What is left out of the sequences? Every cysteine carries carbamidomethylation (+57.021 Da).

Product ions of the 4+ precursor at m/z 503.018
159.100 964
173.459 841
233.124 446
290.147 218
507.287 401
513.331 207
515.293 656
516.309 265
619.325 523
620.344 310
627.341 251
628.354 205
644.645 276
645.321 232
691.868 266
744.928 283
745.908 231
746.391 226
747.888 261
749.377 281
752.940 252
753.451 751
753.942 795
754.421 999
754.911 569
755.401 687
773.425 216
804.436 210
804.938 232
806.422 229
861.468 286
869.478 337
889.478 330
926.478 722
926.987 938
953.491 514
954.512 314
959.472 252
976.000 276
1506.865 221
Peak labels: z1 at 159.100, c16^2 13C at 926.987, c16^2 at 926.478, z10^2 at 619.325, z16^2 at 953.491, c2 at 233.124, z8^2 at 507.287, z15^2 at 889.478, c13^2 at 749.377, c12^2 at 691.868, c5 at 516.309, z12^2 at 747.888, z13^2 13C at 804.938, c3 at 290.147, c7 at 773.425, z13^2 at 804.436, z4 at 513.331, z5 at 628.354
Rank 1: SQGIIQESHTQRDLLQR, 0.99
Explained intensity: 44% | Cleavages seen: 10 of 16 | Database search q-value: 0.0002 | Protein: Nesprin-1 (Syne1, Q6ZWR6) | Protein's organism: Mus musculus | Neutral mass: 2008.043 Da

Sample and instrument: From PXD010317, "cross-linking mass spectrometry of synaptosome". Biological source: Mus musculus. Sample conditions: run type: fraction series; strain: C57BL/6; material: hippocampus; extract: synaptosome fraction; treatment: DSSO cross-linking; fraction: SCX fraction 19. The peptides result from digestion with trypsin. Spectra were acquired by ETD fragmentation; the instrument was LTQ Orbitrap Elite.